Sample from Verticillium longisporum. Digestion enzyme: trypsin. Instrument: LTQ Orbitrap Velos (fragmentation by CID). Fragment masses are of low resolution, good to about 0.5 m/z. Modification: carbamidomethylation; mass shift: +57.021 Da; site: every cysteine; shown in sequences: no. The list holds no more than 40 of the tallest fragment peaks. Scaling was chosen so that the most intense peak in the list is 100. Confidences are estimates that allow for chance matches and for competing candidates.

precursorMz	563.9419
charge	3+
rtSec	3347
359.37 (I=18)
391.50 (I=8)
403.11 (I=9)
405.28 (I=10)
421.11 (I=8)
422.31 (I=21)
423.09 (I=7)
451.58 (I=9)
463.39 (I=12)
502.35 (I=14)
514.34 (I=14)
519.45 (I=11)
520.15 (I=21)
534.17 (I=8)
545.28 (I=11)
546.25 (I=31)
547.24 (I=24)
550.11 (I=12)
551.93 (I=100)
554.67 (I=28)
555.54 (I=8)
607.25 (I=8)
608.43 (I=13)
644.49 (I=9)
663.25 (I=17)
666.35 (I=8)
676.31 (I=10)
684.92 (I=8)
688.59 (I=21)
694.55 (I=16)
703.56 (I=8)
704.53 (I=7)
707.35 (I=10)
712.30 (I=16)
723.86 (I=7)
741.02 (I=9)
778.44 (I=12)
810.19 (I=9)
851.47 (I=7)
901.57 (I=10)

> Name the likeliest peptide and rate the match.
{"SSEVFLFGFESTPSR": "99%"}

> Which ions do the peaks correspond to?
y6 676.31
y9²⁺ 514.34
y11²⁺ 644.49
b4 403.11
b5 550.11
b6 663.25
b7 810.19
b12²⁺ 666.35

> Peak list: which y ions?
y6, y9 and y11.

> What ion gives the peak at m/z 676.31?
The m/z 676.31 peak is y6, meaning the last 6 residues (ESTPSR), charge 1+.

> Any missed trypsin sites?
It has none.